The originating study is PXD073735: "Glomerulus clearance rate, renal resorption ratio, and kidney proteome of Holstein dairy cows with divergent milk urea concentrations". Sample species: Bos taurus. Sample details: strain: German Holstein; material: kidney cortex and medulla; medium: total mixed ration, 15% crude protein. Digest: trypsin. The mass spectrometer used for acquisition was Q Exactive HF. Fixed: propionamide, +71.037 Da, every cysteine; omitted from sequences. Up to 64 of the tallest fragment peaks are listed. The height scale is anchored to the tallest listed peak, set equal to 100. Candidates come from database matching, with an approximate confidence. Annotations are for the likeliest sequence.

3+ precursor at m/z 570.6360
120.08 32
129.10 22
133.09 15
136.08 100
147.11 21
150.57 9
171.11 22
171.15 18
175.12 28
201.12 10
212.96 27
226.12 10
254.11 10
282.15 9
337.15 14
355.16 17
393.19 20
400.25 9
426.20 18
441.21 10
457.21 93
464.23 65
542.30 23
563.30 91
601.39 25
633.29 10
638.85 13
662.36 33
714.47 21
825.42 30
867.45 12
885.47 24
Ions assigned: 175.12: y1 +R; 393.19: y3 +SM; 464.23: y4 +A; 563.30: y5 +V; 282.15: y5 2+; 662.36: y6 +V; 825.42: y7 +Y; 171.11: b2 +IG; 885.47: b9; 867.45: b9-H2O; 136.08: Y immonium
Matches:
  IGVQLTDSAYVVASMR, 0.90
Formula: C74H124N20O24S
Error: +2.5 ppm
Cleavages seen: 7 of 15
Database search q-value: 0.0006
Protein match: Phosphoenolpyruvate carboxykinase [GTP], mitochondrial (PCK2, F1MDS3)
Location: 174-189
Measured neutral mass: 1708.886 Da
Residues whose order the peaks leave open: I1-G2, V3-A9, S14-M15